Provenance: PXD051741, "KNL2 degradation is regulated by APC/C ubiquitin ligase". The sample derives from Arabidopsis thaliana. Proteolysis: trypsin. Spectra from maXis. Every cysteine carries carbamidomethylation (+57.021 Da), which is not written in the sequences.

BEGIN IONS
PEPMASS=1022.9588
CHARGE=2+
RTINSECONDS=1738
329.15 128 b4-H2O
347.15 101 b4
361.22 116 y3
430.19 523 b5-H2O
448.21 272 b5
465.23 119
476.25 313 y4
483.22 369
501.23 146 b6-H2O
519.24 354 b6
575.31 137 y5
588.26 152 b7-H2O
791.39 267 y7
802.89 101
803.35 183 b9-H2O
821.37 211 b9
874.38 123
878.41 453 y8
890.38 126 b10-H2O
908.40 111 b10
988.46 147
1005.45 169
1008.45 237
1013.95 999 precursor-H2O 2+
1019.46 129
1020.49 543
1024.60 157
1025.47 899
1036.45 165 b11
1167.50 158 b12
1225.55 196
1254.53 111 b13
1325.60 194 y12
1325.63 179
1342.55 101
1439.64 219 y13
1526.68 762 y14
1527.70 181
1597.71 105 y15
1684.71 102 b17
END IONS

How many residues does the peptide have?
20 residues in total.

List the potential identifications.
SSTATASNTSQMSSEVDSVR
Confidence in the match: 99%
Other possibilities: none

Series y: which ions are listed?
y3, y4, y5, y7, y8, y12, y13, y14 and y15.

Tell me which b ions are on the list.
b4, b5, b6, b9, b10, b11, b12, b13 and b17.